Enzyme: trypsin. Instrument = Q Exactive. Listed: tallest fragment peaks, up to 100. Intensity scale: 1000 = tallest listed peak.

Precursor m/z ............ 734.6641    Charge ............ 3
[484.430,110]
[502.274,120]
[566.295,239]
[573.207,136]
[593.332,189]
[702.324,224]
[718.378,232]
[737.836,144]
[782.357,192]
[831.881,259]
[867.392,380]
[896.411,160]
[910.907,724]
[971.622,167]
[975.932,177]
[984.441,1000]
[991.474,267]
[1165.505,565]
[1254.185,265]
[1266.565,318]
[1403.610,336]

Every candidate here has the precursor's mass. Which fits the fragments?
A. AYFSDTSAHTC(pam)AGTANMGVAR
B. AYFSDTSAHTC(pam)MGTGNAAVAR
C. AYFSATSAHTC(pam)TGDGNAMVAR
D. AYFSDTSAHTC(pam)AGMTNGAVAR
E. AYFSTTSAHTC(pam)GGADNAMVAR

C - AYFSATSAHTC(pam)TGDGNAMVAR. Matches among the b and y ions: 4 for A, 3 for B, 11 for C, 3 for D and 3 for E.

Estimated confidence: 90%
Peak annotations: {"718.38": "y7", "991.47": "y10", "1165.51": "y11", "1266.57": "y12", "1403.61": "y13", "702.32": "y13++", "737.84": "y14++", "831.88": "y16++", "867.39": "y17++", "910.91": "y18++", "984.44": "y19++", "975.93": "y19-NH3++"}